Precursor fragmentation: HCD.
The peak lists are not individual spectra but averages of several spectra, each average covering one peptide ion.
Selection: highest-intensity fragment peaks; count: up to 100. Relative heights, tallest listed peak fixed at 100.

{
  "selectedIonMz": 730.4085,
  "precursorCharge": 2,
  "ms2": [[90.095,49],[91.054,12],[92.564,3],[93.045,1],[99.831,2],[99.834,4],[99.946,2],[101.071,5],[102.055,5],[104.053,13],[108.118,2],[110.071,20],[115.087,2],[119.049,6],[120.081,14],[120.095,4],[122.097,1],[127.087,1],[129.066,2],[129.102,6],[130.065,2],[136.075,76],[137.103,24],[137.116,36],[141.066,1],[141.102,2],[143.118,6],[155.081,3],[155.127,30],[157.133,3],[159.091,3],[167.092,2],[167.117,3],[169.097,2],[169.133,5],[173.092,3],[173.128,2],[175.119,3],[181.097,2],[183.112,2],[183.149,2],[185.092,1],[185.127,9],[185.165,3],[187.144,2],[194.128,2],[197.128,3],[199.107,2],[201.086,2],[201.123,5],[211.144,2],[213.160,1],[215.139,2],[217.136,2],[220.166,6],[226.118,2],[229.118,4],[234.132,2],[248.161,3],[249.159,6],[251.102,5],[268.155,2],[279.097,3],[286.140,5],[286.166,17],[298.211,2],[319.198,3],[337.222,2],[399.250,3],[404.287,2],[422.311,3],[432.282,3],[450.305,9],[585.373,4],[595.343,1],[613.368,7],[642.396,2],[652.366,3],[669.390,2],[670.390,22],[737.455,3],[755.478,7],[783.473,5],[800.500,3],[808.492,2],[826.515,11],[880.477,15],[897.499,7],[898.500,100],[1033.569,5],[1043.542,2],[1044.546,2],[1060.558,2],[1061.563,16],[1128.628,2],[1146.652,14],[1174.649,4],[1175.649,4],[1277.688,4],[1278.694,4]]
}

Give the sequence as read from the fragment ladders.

The neutral mass of the precursor (m/z 730.4085, 2+) is 1458.802 Da.

y ions, from the C-terminus, starting at water plus a proton (19.018):
y1 155.127: +136.109 = K(+8.01)
y2 286.166: +131.039 = M
y3 399.250: +113.084 = L/I
MH+ exceeds the last y ion by 1060.56, corresponding to an unresolved gap

b series, N-terminal residue first, counted from a proton (1.007):
b ion 337.222: +336.215 = an unresolved gap
b ion 450.305: +113.083 = L/I
b ion 613.368: +163.063 = Y
b ion 670.390: +57.022 = G
b ion 783.473: +113.083 = L/I
b ion 898.500: +115.027 = D
b ion 1061.563: +163.063 = Y
b ion 1174.649: +113.086 = L/I
From the last b ion to the whole peptide (MH+, less water): 267.15 = an unresolved gap

Result: (336.215 Da)LYGLDYLMK(+8), incomplete where a mass is shown. L stands for leucine or isoleucine, which have the same mass.

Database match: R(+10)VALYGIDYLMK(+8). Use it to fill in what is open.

- R(+10)VA: calculated 336.215, observed 336.215
Calculated mass 1458.802 Da; observed 1458.802 Da.

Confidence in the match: confident, 99%
Identified fragments: 898.50 is b8; 136.08 is imm Y; 137.12 is y1-H2O; 155.13 is y1; 670.39 is b6; 286.17 is y2; 1061.56 is b9; 1146.65 is a10; 104.05 is imm M; 185.13 is AL internal; 450.31 is b4; 613.37 is b5; 755.48 is a7; 249.16 is b2-NH3; 286.14 is GID internal; 1033.57 is a9; 201.12 is ID-CO internal; 783.47 is b7; 251.10 is DY-CO internal; 229.12 is ID internal; 1175.65 is b10 iso1; 585.37 is a5; 1174.65 is b10; 399.25 is y3; 422.31 is a4; 279.10 is DY internal; 157.13 is AL-CO internal; 268.16 is y2-H2O; 337.22 is b3; 642.40 is a6